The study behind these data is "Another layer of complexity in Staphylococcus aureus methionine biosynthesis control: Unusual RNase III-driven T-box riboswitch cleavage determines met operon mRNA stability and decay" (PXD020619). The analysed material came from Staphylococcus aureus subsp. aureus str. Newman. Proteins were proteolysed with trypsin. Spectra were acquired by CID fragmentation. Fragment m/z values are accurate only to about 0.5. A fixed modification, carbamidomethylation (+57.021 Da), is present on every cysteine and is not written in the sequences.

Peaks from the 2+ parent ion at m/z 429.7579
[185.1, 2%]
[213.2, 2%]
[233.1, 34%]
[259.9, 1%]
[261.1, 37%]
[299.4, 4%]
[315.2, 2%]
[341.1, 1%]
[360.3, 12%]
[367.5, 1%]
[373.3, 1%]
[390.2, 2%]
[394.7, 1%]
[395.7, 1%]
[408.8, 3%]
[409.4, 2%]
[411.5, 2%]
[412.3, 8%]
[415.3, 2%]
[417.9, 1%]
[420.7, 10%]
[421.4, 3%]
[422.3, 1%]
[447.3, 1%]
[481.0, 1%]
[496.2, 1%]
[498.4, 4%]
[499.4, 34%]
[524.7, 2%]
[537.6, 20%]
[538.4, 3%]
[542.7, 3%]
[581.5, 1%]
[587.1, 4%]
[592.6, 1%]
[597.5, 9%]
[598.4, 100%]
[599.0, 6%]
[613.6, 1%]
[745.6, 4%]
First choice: LFVSLNR[Label:13C(6)15N(4)] (confidence 0.99)
Modified residues: a heavy SILAC label on R7
Molecular formula: C33[13C]6H65N7[15N]4O10
Mass error: +1.6 ppm
Matched intensity: 74%
Cleavages seen: 5 of 6
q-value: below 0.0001
Observed mass: 857.501 Da
Peak assignments: {"a2": 233.1, "b2": 261.1, "y2": 299.4, "b3": 360.3, "y3": 412.3, "precursor-H2O^2+": 420.7, "y4": 499.4, "y5": 598.4, "y6": 745.6}